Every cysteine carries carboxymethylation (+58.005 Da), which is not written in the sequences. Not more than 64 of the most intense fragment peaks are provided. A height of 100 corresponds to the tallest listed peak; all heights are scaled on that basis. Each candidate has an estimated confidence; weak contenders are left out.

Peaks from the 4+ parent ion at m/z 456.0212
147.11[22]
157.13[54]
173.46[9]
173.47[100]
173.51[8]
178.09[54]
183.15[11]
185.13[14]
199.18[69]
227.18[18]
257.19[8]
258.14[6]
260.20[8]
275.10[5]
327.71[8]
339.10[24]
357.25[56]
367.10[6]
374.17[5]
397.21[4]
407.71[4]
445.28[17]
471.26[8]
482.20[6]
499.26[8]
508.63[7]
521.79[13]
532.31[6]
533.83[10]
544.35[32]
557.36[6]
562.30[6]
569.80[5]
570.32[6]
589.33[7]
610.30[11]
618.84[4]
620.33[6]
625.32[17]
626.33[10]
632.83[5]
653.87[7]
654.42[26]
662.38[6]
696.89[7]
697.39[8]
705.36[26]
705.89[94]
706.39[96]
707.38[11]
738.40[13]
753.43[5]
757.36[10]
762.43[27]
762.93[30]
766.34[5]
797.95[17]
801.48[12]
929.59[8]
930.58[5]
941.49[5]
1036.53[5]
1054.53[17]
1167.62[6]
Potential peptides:
1. LLALSQEHKFPTVPIK	very strong
Mods: none; Chemical formula: C86H141N21O22; Calculated mass: 1820.0560 Da; Precursor error: -0.2 ppm; Explained intensity: 51%; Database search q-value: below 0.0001; Observed mass: 1820.056 Da; Residues the ladder does not order: Q6-E7, T12-V13
Interpreted peaks: y1 (147.11), a2 (199.18), b2 (227.18), y2 (260.20), y6^2+ (327.71), y3 (357.25), internal-SQEH (482.20), y13^3+ (508.63), y14^3+ (532.31), y9^2+ (533.83), y5 (557.36), y11-NH3^2+ (653.87), y6 (654.42), y11^2+ (662.38), y12-H2O^2+ (696.89), y12-NH3^2+ (697.39), y12^2+ (705.89), y12^2+ iso1 (706.39), b7-NH3 (738.40), y13-H2O^2+ (753.43), y13^2+ (762.43), y13^2+ iso1 (762.93), y14^2+ (797.95), y7 (801.48), y8 (929.59)

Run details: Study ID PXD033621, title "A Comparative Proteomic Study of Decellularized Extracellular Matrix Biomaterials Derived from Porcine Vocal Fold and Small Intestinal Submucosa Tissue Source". The sample is from Sus scrofa. Recorded for this sample: material: vocal fold; treatment: native (not decellularized). Cleavage enzyme: trypsin. Acquisition instrument: Orbitrap Fusion.